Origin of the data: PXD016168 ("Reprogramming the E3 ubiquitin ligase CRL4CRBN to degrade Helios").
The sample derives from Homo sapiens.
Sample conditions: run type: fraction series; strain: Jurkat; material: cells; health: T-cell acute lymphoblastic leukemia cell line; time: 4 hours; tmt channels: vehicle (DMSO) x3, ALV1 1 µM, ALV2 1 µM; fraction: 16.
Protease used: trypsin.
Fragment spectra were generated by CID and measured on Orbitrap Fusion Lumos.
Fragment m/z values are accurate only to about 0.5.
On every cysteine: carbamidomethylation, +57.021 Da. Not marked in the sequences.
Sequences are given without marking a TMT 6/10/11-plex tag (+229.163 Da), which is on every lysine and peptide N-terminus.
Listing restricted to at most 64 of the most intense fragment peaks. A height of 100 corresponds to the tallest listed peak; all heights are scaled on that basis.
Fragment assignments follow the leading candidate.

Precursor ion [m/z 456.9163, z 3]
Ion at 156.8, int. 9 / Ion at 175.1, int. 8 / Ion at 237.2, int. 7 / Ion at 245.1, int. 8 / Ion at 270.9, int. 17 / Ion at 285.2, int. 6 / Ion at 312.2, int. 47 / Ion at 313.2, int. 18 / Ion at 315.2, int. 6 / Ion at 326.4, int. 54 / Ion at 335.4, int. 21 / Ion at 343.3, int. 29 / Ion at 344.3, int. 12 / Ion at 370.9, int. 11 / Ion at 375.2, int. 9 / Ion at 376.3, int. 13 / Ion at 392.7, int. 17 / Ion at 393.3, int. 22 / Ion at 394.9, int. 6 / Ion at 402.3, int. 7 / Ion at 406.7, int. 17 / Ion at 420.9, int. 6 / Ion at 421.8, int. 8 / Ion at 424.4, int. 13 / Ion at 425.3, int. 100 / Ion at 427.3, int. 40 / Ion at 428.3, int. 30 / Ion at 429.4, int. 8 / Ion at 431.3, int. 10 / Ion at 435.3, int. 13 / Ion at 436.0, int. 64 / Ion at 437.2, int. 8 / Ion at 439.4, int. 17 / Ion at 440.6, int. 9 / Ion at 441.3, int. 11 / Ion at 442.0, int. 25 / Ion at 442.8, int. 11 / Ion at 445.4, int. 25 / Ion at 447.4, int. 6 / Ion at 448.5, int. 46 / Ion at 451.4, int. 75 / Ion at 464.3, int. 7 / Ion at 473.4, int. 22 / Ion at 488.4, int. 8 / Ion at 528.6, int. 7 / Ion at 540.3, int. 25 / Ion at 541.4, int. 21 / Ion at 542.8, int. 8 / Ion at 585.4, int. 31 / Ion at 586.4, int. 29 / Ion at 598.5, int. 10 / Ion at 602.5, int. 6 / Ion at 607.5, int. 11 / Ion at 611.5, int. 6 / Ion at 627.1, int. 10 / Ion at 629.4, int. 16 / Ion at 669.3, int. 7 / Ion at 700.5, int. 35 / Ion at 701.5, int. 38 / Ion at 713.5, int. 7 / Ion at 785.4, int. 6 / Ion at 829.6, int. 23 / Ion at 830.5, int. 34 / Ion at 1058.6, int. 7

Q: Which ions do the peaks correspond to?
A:
- y1, 175.1
- y2, 312.2
- y2^2+, 156.8
- y3, 427.3
- y4, 540.3
- y4^2+, 270.9
- y5, 669.3
- y5^2+, 335.4
- y6^2+, 392.7
- b1, 343.3
- b3, 585.4
- b4, 700.5
- b5, 829.6
- a1, 315.2

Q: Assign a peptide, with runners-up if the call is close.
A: LLEDELDHR, 0.99

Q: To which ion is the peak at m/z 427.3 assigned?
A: Peak at m/z 427.3, assigned y3: the last 3 residues (DHR), charge 1+.